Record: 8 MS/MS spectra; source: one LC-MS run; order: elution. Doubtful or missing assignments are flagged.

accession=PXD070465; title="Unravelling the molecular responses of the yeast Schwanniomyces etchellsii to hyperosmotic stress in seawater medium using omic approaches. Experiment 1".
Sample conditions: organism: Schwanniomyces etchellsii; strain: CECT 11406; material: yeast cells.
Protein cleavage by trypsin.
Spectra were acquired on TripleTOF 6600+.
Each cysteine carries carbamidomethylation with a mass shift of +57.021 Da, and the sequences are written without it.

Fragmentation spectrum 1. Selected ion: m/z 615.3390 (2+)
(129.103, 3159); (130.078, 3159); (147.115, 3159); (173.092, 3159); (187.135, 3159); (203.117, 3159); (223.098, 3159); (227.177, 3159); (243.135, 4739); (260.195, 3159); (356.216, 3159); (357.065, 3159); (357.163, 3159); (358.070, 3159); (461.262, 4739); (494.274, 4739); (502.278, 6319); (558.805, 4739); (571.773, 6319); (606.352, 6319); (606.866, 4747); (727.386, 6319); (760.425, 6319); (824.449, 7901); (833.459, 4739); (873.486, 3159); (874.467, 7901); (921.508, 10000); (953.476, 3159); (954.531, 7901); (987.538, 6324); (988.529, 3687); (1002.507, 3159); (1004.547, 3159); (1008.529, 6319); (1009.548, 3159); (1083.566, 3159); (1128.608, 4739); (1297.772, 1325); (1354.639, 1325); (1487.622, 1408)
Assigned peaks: [(147.115, "y(1)"), (760.425, "y(6)"), (874.467, "y(7)"), (987.538, "y(8)"), (494.274, "y(8)++"), (558.805, "y(9)++"), (243.135, "b(2)"), (356.216, "b(3)"), (954.531, "b(8)"), (1083.566, "b(9)"), (129.103, "y(1)-H2O")]
Possible peptides:
#1 LEINLKNEEK: 90%
Modified residues: none | Mass error: -2.3 ppm

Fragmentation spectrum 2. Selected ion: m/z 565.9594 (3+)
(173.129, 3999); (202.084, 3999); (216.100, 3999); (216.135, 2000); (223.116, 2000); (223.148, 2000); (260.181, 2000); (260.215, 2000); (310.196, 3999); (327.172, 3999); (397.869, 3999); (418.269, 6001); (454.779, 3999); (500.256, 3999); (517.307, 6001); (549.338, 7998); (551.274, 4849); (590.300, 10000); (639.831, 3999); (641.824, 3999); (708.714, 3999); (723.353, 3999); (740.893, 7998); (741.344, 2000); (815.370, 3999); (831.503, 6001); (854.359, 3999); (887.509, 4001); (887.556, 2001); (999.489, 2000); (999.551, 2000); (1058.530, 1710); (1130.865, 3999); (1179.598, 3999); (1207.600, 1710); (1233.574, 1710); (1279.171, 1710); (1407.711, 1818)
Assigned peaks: [(517.307, "y(4)"), (1179.598, "y(10)"), (590.300, "y(10)++"), (639.831, "y(11)++"), (740.893, "y(13)++"), (216.100, "b(2)")]
Possible peptides:
#1 NTTTVFDTDALDKVR: 45%

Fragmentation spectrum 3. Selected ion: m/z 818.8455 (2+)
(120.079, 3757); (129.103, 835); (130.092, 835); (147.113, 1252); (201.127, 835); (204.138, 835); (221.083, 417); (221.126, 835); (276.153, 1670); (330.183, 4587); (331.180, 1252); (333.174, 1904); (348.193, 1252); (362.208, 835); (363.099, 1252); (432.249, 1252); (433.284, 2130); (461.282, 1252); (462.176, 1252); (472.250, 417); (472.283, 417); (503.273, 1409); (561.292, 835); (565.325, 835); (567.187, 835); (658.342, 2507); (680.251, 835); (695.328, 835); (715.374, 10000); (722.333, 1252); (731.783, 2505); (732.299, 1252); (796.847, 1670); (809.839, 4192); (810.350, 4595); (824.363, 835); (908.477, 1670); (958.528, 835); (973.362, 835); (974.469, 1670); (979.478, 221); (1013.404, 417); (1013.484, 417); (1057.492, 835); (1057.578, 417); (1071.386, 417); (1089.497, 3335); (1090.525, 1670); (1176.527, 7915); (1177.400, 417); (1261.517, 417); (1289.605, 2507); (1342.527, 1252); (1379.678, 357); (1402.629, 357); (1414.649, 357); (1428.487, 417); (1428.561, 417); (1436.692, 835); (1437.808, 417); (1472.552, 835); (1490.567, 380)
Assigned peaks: none
Possible peptides: no reliable match

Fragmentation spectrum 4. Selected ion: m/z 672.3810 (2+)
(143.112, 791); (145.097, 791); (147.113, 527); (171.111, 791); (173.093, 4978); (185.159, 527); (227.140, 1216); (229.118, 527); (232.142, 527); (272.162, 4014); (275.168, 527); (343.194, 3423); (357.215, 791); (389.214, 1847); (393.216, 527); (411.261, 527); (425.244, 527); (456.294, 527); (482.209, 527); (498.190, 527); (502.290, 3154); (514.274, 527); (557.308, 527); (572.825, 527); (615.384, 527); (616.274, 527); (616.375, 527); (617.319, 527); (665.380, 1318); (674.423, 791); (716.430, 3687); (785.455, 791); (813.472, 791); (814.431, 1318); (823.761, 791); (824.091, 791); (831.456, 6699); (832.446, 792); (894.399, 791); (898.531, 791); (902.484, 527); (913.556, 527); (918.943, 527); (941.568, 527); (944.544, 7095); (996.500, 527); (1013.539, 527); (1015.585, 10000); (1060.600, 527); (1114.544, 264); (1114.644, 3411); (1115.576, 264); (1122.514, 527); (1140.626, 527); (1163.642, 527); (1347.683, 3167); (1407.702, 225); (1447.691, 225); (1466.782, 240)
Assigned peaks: [(147.113, "y(1)"), (617.319, "y(6)"), (831.456, "y(8)"), (902.484, "y(9)"), (1015.585, "y(10)"), (357.215, "y(3)-H2O"), (814.431, "y(8)-NH3"), (425.244, "b(4)-NH3")]
Possible peptides:
#1 TLNLATIANGEVK: 30%

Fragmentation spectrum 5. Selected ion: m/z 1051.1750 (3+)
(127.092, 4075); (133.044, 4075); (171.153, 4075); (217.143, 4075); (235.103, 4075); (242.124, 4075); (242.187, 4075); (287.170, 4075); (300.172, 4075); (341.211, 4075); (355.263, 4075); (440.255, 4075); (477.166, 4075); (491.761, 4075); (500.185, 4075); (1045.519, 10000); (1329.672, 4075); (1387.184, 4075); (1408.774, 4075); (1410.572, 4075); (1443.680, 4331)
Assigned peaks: none
Possible peptides: no confident match

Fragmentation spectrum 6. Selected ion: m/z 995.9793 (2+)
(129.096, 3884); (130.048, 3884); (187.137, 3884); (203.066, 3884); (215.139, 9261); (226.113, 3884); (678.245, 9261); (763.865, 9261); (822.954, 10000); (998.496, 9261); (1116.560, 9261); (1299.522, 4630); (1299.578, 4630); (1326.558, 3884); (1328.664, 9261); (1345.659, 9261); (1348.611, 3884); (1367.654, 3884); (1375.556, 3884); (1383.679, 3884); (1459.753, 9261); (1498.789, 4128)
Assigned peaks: none
Possible peptides: unassigned

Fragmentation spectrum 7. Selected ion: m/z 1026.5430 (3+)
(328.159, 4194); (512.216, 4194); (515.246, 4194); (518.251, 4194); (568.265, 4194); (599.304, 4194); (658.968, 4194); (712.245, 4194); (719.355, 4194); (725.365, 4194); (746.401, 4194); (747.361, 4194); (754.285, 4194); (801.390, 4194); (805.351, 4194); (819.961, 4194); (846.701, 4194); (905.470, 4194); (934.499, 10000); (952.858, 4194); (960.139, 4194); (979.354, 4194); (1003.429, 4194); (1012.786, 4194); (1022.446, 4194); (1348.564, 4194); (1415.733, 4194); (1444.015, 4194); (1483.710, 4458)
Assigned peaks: none
Possible peptides: no reliable match

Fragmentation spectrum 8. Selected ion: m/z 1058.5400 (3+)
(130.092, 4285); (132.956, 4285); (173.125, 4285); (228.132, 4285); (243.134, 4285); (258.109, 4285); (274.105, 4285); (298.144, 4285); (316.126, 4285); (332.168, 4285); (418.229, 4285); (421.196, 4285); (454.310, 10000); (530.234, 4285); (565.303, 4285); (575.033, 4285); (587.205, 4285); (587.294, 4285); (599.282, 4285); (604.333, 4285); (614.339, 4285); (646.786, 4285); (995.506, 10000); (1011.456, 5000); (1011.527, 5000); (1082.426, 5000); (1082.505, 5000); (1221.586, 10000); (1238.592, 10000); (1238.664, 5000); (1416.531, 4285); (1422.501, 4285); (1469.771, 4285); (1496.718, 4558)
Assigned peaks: [(604.333, "y(5)"), (995.506, "y(8)"), (1238.592, "y(10)"), (454.310, "b(4)"), (1238.664, "b(13)"), (587.294, "y(5)-NH3"), (1221.586, "y(10)-NH3"), (258.109, "AGE internal")]
Possible peptides:
#1 LLNIVVCGGGPTGVEVAGELQDYIDQDLTK: 60%